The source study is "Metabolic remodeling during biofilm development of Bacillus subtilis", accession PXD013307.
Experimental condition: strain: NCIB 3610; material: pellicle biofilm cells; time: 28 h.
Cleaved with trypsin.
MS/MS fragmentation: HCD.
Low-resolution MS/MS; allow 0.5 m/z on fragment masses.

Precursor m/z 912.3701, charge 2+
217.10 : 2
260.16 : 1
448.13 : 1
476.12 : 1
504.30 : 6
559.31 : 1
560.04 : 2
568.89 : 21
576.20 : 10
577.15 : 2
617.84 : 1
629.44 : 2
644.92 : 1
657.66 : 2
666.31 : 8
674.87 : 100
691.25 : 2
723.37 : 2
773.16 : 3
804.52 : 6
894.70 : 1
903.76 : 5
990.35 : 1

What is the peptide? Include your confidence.
SESGDPDEC(cam)RDQC(cam)LR
Chance of being right: 0.99
Could also be: none

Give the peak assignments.
576.20,y4
691.25,y5
504.30,y7++
568.89,y8++
674.87,y10++
804.52,y13++
217.10,b2
476.12,b5
577.15,y4 M+1

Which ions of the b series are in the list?
b2 and b5.

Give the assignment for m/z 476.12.
The ion b5 gives the peak at m/z 476.12; it corresponds to the first 5 residues (SESGD), charge 1+.

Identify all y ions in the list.
y4, y5, y7, y8, y10 and y13.

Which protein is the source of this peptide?
L-Lysine--8-amino-7-oxononanoate transaminase (bioK, P53555), residues 184 to 198.